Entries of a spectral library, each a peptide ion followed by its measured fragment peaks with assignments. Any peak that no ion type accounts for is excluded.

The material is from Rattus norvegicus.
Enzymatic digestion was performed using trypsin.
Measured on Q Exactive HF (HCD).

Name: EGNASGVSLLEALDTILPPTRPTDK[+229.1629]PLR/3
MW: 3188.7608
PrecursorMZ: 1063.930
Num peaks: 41
175.119 5 y1
186.087 5 int(NA)
187.072 6 b2
230.171 7 tag ion
283.103 31 b3-H2O
301.114 33 b3
344.155 6 a4
354.143 17 b4-H2O
371.761 13 y4++
372.153 15 b4
441.171 15 b5-H2O
442.161 9 b5-NH3
459.184 7 b5
498.193 12 b6-H2O
499.182 10 b6-NH3
587.282 6 a7
597.260 9 b7-H2O
598.251 16 b7-NH3
615.274 8 b7
684.294 5 b8-H2O
685.286 7 b8-NH3
742.514 57 y4
753.952 56 y11++
797.373 6 b9-H2O
810.495 15 y12++
917.564 50 y14++
975.076 14 y15++
1031.611 15 y16++
1058.265 21 precursor-NH3+++
1067.136 32 y17++
1122.640 5 y18-H2O++
1131.659 37 y18++
1188.207 47 y19++
1244.736 28 y20++
1279.730 8 y21-NH3++
1288.248 100 y21++
1337.797 11 y22++
1338.290 20 y22++ 13C
1366.294 37 y23++
1409.808 40 y24++
1445.329 7 y25++
Confidence in the match: 99%